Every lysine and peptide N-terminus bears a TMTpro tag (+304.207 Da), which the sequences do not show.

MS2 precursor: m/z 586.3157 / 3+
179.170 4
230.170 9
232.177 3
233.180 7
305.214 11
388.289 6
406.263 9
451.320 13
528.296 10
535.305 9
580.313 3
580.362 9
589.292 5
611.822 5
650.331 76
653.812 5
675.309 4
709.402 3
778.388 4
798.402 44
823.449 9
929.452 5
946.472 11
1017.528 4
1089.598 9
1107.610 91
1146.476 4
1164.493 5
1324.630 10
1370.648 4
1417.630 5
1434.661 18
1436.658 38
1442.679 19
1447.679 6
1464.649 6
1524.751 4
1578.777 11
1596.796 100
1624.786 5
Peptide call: TEDQRNEEK
Est. probability: 0.99
Elemental formula: C60[13C]14H123N17[15N]4O27
Share of listed intensity explained: 44%
Measured neutral mass: 1755.925 Da
Stretches of unproven order: none
Fragment matches: intact tag 305.214, b1 406.263, y1 451.320, b2 535.305, precursor-H2O^3 580.313, y2 580.362, b7^2 589.292, y7^2 611.822, b3 650.331, b8^2 653.812, y3 709.402, b4 778.388, y4 823.449, y6-H2O 1089.598, y6 1107.610

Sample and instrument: This one is from Mus musculus. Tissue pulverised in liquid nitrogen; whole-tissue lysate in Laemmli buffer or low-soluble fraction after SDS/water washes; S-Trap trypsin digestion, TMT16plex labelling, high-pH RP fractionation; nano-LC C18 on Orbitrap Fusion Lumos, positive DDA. Experimental condition: strain: C57BL/6J; genotype: wild type; mixed in run: ages 6, 15, 24 and 30 months. enzyme=trypsin. The instrument was Orbitrap Fusion Lumos.